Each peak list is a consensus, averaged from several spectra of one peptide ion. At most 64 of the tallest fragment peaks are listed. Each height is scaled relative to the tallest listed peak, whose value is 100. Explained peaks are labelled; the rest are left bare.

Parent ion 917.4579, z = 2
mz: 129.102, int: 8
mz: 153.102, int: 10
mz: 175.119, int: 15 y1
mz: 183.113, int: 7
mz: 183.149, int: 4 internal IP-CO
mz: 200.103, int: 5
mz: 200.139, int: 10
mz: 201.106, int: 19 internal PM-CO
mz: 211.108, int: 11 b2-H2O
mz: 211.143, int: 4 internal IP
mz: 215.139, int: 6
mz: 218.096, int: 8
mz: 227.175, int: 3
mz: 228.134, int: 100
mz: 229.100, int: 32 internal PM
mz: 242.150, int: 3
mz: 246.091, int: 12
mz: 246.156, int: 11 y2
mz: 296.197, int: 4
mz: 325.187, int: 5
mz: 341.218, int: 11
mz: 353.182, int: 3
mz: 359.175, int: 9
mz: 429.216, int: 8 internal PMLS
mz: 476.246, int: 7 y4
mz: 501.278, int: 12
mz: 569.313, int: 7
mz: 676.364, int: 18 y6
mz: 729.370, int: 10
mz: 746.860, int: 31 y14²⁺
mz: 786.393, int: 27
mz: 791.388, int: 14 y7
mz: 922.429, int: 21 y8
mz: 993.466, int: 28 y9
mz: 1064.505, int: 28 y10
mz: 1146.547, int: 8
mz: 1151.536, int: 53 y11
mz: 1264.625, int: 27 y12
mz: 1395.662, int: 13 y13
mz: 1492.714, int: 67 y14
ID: LN(deam)IPMLSAAMDTVTEAR [0.99]
Modified residues: deamidation on N2
Molecular formula: C77H132N20O27S2
Theoretical neutral mass: 1832.9012 Da
Intensity explained: 60%
Protein: Inosine-5'-monophosphate dehydrogenase (guaB, P0ADG7)
Taxon: Escherichia coli

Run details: The origin of the sample is Escherichia coli. Note that fragmentation was by HCD.